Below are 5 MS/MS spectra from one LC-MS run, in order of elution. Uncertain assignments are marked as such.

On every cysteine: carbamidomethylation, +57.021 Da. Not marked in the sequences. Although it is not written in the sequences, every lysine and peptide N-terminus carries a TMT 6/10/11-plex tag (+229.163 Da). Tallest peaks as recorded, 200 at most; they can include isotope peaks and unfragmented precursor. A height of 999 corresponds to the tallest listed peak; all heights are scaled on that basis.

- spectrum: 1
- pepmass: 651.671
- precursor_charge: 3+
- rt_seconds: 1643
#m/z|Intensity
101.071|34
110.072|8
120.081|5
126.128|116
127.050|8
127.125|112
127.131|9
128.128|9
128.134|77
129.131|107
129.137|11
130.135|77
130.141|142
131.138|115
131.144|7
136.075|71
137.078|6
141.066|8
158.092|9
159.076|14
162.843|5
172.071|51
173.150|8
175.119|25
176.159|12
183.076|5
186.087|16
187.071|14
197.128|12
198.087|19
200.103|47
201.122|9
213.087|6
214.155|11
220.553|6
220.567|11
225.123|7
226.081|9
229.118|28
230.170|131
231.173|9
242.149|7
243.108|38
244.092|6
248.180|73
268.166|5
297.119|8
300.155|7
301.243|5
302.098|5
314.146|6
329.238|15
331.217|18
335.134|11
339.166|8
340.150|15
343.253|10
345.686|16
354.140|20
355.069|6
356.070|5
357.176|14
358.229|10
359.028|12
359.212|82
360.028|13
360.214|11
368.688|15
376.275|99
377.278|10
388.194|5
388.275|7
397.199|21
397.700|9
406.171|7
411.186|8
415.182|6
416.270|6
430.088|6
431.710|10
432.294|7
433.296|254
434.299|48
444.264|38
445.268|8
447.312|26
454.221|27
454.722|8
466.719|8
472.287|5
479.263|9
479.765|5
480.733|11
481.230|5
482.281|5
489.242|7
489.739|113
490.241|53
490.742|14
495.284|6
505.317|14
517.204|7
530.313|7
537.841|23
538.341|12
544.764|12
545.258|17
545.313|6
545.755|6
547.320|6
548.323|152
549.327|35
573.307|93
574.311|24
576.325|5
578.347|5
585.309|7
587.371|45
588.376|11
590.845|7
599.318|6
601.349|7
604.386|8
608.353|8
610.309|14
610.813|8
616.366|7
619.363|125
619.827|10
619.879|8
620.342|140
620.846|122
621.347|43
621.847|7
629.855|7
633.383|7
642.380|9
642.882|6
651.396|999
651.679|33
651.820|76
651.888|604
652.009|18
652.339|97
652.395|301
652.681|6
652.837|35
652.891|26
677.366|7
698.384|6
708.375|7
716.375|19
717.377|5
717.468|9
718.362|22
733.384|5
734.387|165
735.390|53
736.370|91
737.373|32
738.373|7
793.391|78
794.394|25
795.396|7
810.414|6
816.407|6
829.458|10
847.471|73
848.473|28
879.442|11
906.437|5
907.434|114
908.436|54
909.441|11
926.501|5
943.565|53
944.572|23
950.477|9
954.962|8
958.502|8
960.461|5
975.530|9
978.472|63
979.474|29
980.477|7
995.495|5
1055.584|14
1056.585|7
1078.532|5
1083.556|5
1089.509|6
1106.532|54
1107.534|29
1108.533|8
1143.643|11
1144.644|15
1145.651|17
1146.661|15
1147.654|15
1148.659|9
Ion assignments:
101.071 imm Q
126.128 tag reporter
127.125 tag reporter
127.131 tag reporter
128.128 tag reporter
128.134 tag reporter
129.131 tag reporter
129.137 tag reporter
130.135 tag reporter
130.141 tag reporter
131.138 tag reporter
131.144 tag reporter
136.075 imm Y
137.078 imm Y 13C
158.092 int. NA-CO
159.076 int. DA-CO
172.071 int. GN
186.087 int. NA
187.071 int. DA
200.103 int. AQ
201.122 int. LD-CO
214.155 int. QL-CO
229.118 int. LD
230.170 intact tag
231.173 intact tag 13C
242.149 int. QL
243.108 int. GNA
244.092 int. ADG
300.155 int. LDA
301.243 a1
302.098 int. DAD
314.146 int. NAQ
329.238 b1
335.134 int. YGN
357.176 int. QLD
376.275 y1
377.278 y1 13C
406.171 int. YGNA
415.182 int. LDAD
416.270 a2
433.296 y2
434.299 y2 13C
444.264 b2
445.268 b2 13C
479.263 y7-H2O++
479.765 y7-H2O++ 13C
530.313 y3-H2O
545.313 a3
548.323 y3
549.327 y3 13C
573.307 b3
574.311 b3 13C
601.349 y4-H2O
619.363 y4
708.375 a4
716.375 y5-H2O
717.377 y5-H2O 13C
718.362 b4-H2O
734.387 y5
735.390 y5 13C
736.370 b4
737.373 b4 13C
738.373 b4 13C2
793.391 b5
794.394 b5 13C
795.396 b5 13C2
829.458 y6-H2O
847.471 y6
848.473 y6 13C
879.442 a6
907.434 b6
908.436 b6 13C
909.441 b6 13C2
950.477 a7
958.502 y7-NH3
960.461 b7-H2O
975.530 y7
978.472 b7
979.474 b7 13C
980.477 b7 13C2
1078.532 a8
1089.509 b8-NH3
1106.532 b8
1107.534 b8 13C
1108.533 b8 13C2
Peptide: VN[Deamidated]EYGNAQLDADGK
Confidence: 99%
Elemental formula: C78[13C]8H135N19[15N]2O30
Explained intensity: 46%
Order not fixed by the main ion series: none

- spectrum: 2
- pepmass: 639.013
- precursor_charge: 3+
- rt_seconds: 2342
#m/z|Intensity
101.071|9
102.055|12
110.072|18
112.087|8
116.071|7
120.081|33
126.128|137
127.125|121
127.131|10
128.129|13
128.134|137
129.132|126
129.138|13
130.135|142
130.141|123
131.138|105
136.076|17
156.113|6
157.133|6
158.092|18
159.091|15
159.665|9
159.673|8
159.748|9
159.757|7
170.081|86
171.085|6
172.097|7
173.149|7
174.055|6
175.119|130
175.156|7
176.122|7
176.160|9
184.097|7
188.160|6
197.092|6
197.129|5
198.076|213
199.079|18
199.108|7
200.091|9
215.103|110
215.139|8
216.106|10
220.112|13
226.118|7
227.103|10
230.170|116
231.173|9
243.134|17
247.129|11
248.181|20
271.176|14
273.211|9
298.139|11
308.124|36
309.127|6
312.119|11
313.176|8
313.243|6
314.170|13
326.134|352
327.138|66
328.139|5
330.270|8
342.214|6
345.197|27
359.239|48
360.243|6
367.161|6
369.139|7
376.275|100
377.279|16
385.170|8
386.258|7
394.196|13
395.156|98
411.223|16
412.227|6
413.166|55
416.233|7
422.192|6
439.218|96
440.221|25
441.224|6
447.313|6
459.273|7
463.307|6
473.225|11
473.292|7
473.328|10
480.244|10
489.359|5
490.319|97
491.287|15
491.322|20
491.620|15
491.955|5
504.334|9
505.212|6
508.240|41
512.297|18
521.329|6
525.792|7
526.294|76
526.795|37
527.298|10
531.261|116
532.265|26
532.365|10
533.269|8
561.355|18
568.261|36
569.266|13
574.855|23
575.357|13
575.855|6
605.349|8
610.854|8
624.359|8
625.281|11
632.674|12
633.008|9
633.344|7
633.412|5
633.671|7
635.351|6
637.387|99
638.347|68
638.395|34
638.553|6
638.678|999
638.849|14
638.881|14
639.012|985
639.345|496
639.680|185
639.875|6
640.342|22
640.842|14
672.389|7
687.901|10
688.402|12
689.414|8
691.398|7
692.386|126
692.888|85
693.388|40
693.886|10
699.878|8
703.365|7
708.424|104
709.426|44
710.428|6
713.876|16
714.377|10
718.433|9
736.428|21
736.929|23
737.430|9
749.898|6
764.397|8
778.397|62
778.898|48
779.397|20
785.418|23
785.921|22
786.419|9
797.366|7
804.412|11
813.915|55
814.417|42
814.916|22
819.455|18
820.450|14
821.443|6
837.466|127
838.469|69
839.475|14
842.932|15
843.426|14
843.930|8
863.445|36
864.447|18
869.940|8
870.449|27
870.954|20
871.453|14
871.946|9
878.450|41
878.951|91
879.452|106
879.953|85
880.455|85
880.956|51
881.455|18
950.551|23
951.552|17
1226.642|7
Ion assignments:
102.055 imm E
112.087 imm R-NH3
120.081 imm F
126.128 tag reporter
127.125 tag reporter
127.131 tag reporter
128.129 tag reporter
128.134 tag reporter
129.132 tag reporter
129.138 tag reporter
130.135 tag reporter
130.141 tag reporter
131.138 tag reporter
136.076 imm Y
158.092 y1-NH3
175.119 y1
176.122 y1 13C
230.170 intact tag
231.173 intact tag 13C
271.176 y2-NH3
314.170 int. EAL
342.214 y3-NH3
345.197 b1
359.239 y3
360.243 y3 13C
416.233 b2
505.212 int. PMFE
526.294 b5++
526.795 b5++ 13C
527.298 b5++ 13C2
531.261 b3
532.265 b3 13C
533.269 b3 13C2
610.854 y8++
632.674 p-H2O+++
633.008 p-H2O+++ 13C
633.344 p-H2O+++ 13C2
635.351 y5
638.678 p+++
639.012 p+++ 13C
639.345 p+++ 13C2
639.680 p+++ 13C3
692.386 y9++
692.888 y9++ 13C
693.388 y9++ 13C2
693.886 y9++ 13C3
713.876 b8++
714.377 b8++ 13C
749.898 y10++
778.397 b9++
778.898 b9++ 13C
779.397 b9++ 13C2
785.418 y11++
785.921 y11++ 13C
786.419 y11++ 13C2
813.915 b10++
814.417 b10++ 13C
814.916 b10++ 13C2
863.445 y7
864.447 y7 13C
870.449 b11++
870.954 b11++ 13C
871.453 b11++ 13C2
Peptide: DADYKPMFEALR at M+1
Confidence: 99%
Elemental formula: C81[13C]8H138N18[15N]2O24S
Explained intensity: 59%
Protein's organism: Oceanidesulfovibrio marinus
Order not fixed by the main ion series: P6-M7

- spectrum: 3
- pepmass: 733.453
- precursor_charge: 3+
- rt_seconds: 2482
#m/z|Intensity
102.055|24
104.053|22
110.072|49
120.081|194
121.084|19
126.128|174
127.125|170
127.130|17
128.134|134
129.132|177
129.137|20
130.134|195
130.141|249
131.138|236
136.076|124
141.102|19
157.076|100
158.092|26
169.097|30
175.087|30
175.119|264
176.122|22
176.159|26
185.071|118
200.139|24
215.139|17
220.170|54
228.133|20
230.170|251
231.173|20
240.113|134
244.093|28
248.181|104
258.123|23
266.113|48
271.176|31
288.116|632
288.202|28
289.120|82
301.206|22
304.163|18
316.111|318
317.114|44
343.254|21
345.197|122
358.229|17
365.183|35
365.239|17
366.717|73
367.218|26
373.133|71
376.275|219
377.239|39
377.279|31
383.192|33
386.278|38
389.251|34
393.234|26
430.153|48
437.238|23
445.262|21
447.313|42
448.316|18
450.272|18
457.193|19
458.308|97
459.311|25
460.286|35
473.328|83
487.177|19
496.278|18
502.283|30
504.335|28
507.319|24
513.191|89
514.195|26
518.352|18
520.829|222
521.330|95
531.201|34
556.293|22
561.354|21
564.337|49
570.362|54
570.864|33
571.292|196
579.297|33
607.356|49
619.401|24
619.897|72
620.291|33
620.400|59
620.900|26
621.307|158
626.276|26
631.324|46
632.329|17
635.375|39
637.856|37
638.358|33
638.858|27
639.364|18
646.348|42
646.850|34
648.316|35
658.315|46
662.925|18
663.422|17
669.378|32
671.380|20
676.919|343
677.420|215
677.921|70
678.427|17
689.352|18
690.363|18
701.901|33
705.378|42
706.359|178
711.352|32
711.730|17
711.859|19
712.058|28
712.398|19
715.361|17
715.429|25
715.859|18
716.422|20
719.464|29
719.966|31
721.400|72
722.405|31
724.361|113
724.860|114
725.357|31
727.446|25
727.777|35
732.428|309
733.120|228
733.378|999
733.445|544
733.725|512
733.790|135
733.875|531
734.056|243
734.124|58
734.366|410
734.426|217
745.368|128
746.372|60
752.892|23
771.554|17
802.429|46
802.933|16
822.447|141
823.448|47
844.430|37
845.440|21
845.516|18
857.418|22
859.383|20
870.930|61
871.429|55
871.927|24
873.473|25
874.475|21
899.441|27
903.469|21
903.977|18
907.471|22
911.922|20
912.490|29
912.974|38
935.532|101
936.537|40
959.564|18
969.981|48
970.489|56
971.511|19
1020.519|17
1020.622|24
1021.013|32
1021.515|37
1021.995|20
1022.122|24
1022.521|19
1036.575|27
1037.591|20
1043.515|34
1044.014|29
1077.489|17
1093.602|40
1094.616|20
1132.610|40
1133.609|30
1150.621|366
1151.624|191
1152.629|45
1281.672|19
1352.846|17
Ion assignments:
104.053 imm M
126.128 tag reporter
127.125 tag reporter
127.130 tag reporter
128.134 tag reporter
129.132 tag reporter
129.137 tag reporter
130.134 tag reporter
130.141 tag reporter
131.138 tag reporter
230.170 intact tag
231.173 intact tag 13C
301.206 b1
366.717 y5++
367.218 y5++ 13C
376.275 y1
377.279 y1 13C
386.278 b3++
507.319 y2
520.829 b6++
521.330 b6++ 13C
561.354 b7-H2O++
564.337 y3
570.362 b7++
570.864 b7++ 13C
619.897 b8++
620.400 b8++ 13C
620.900 b8++ 13C2
635.375 y4
676.919 b9++
677.420 b9++ 13C
677.921 b9++ 13C2
678.427 b9++ 13C3
727.446 p-NH3+++
727.777 p-NH3+++ 13C
733.120 p+++
771.554 b3
845.516 y6
Peptide: ALKPGDVVNIPAGMK at M+1
Confidence: 99%
Elemental formula: C91[13C]12H176N21[15N]3O25S
Explained intensity: 24%
Order not fixed by the main ion series: L2-K3, P4-D6

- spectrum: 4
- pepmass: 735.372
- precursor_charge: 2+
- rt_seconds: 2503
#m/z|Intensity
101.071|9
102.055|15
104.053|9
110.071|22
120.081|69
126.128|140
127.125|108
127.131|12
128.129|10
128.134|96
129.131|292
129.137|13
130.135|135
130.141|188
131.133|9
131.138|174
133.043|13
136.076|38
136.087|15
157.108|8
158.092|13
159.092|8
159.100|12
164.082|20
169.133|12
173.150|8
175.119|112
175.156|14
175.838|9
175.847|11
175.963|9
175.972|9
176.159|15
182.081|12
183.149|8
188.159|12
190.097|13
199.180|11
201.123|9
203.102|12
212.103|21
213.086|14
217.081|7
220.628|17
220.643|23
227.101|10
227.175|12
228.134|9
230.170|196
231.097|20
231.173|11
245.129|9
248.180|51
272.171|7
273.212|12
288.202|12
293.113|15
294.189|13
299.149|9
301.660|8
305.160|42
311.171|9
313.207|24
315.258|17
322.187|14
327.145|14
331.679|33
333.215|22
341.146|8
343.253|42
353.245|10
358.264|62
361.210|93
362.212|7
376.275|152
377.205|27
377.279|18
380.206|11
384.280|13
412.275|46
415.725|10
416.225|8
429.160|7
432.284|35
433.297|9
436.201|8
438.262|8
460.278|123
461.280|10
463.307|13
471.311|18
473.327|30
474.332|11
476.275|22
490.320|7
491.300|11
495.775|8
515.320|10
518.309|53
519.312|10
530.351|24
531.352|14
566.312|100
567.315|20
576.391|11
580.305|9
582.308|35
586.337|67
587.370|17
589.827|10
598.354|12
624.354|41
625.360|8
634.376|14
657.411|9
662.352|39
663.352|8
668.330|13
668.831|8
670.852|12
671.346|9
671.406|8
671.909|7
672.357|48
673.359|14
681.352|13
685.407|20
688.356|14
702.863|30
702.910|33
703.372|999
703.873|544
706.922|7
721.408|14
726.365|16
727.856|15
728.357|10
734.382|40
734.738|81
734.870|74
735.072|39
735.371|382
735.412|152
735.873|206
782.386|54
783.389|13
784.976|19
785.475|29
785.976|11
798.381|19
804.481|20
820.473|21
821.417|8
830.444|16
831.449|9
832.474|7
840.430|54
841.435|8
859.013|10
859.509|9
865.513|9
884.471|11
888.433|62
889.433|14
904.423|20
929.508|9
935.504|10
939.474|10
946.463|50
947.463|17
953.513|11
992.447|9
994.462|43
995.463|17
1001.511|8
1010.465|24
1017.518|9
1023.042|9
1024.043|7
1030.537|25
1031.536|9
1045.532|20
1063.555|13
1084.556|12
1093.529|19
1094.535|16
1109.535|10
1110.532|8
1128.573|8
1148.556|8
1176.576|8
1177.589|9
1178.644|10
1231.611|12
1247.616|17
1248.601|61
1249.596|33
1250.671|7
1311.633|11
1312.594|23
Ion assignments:
104.053 imm M
120.081 imm F
126.128 tag reporter
127.125 tag reporter
127.131 tag reporter
128.129 tag reporter
128.134 tag reporter
129.131 tag reporter
129.137 tag reporter
130.135 tag reporter
130.141 tag reporter
131.133 tag reporter
131.138 tag reporter
157.108 y1-H2O
158.092 y1-NH3
175.119 y1
230.170 intact tag
231.173 intact tag 13C
305.160 y2-NH3
322.187 y2
377.205 b1
412.275 b2-CH4SO
436.201 y3-NH3
476.275 b2
566.312 y4
567.315 y4 13C
624.354 b4-CH4SO
625.360 b4-CH4SO 13C
688.356 b4
703.372 p-CH4SO++
703.873 p-CH4SO++ 13C
726.365 p-H2O++
735.371 p++
735.873 p++ 13C
782.386 y6
783.389 y6 13C
840.430 b6-CH4SO
841.435 b6-CH4SO 13C
904.423 b6
953.513 b7-CH4SO
994.462 y8
995.463 y8 13C
1017.518 b7
1084.556 b8-CH4SO
1093.529 y9
1094.535 y9 13C
1148.556 b8
Peptide: M[Oxidation]VPDTDLMFR
Confidence: 45%
Also possible: MVPDTDLM[Oxidation]FR, probability 35%
Protein's organism: Oceanidesulfovibrio marinus

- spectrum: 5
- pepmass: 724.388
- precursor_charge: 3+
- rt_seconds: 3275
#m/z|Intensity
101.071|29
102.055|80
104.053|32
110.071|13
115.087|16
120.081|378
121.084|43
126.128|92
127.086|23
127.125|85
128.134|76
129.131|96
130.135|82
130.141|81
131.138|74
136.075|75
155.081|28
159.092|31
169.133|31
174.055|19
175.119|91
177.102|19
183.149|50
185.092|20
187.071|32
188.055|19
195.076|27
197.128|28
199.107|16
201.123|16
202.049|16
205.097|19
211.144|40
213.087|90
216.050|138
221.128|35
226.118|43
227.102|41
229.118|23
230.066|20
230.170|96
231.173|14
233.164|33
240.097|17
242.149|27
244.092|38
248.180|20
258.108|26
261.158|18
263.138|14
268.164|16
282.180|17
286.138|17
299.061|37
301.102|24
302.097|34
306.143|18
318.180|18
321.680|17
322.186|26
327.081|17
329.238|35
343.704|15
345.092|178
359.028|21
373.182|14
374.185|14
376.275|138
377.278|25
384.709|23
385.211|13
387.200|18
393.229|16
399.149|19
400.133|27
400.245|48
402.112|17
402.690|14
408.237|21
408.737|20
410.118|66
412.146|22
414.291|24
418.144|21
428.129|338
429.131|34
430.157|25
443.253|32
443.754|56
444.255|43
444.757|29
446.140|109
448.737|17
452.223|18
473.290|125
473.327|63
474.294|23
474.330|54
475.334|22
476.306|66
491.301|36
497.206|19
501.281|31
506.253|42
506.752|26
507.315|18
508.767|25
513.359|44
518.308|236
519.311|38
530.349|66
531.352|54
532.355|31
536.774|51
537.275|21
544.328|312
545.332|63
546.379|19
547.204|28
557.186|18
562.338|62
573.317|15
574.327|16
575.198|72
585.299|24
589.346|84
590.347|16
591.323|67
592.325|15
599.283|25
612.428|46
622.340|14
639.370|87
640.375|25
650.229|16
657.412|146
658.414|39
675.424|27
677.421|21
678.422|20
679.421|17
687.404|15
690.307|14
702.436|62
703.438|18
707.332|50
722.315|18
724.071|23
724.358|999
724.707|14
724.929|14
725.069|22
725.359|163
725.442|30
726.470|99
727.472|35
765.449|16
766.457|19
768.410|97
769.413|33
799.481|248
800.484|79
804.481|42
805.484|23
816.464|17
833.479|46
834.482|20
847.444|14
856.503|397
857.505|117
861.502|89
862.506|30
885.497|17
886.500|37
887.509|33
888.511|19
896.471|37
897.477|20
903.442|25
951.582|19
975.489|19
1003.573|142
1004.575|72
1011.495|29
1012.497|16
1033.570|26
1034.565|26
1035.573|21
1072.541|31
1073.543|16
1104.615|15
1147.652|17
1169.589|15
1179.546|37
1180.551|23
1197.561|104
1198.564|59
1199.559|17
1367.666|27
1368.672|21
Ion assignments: nothing assigned
Peptide: unknown

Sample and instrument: Sample origin: Oceanidesulfovibrio marinus. Proteins were subjected to digestion with trypsin. Instrument: Q Exactive Plus (fragmentation by HCD).